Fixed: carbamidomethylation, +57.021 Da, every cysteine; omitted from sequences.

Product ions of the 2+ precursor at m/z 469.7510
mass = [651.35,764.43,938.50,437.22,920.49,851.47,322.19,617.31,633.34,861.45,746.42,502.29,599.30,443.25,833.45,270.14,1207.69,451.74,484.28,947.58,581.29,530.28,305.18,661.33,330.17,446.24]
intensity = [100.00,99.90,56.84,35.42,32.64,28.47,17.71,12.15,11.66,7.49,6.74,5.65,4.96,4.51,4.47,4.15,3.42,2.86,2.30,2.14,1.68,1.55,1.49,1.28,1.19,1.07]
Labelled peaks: 270.14 = b3-H2O | 322.19 = y2 | 330.17 = K[hydroxyisobutyryl]D internal | 437.22 = y3 | 443.25 = LK[hydroxyisobutyryl]D internal | 484.28 = b4-H2O | 502.29 = b4 | 530.28 = SLK[hydroxyisobutyryl]D internal | 599.30 = b5-H2O | 617.31 = b5 | 633.34 = y4-H2O | 651.35 = y4 | 746.42 = y5-H2O | 764.43 = y5 | 833.45 = y6-H2O | 851.47 = y6 | 938.50 = prec
Peptide: SSLK[hydroxyisobutyryl]DFR
Conf.: 90%
Modifications: hydroxyisobutyrylation on K4 | Precursor error: +0.6 ppm | Matched intensity: 88% | From protein: Amino acid transporter heavy chain SLC3A1 (Slc3a1, Q91WV7) | Residues: 167-173 | Taxon: Mus musculus | Measured neutral mass: 937.487 Da

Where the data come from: Organism of origin: Mus musculus. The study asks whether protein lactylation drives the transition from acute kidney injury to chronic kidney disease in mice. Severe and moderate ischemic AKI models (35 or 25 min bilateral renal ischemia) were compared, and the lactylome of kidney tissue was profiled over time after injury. Proteolytic enzyme: trypsin. The mass spectrometer used for acquisition was timsTOF Pro. The software merged each recognised isotope cluster into one peak at charge 1.